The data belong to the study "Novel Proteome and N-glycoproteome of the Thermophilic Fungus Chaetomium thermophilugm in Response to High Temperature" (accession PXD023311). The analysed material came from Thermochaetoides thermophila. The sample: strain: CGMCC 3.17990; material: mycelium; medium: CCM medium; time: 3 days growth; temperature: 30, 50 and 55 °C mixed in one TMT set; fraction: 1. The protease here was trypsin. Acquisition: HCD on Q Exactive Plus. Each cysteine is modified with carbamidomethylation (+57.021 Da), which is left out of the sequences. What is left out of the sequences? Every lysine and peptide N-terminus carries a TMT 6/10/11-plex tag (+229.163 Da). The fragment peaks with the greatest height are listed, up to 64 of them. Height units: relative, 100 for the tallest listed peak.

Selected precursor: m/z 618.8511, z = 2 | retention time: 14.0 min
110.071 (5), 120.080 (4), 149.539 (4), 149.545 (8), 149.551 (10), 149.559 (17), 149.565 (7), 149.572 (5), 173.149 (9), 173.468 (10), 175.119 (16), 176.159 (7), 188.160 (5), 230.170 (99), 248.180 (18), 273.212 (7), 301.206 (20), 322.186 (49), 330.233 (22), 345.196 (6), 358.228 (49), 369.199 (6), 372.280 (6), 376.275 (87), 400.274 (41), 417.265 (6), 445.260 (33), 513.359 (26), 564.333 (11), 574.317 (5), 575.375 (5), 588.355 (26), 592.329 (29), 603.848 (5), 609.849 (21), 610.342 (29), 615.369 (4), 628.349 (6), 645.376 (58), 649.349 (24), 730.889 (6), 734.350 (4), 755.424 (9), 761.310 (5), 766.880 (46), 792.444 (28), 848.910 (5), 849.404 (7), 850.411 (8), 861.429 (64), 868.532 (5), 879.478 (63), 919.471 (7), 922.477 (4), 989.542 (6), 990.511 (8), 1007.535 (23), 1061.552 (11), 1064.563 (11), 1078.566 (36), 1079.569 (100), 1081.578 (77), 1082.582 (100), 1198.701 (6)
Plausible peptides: {"QSFGPDK": "99%"}
Bond coverage: 5 of 6; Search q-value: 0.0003; Neutral mass: 1235.688 Da; Residues the ladder does not order: P5-D6
Labelled peaks: 376.275 [y1] | 588.355 [y3] | 645.376 [y4] | 792.444 [y5] | 879.478 [y6] | 358.228 [b1] | 445.260 [b2] | 592.329 [b3] | 649.349 [b4] | 861.429 [b6] | 628.349 [y4-NH3] | 574.317 [b3-H2O] | 330.233 [a1] | 417.265 [a2] | 564.333 [a3] | 609.849 [precursor-H2O++] | 610.342 [precursor-NH3++] | 120.080 [Imm-F] | 230.170 [intact tag]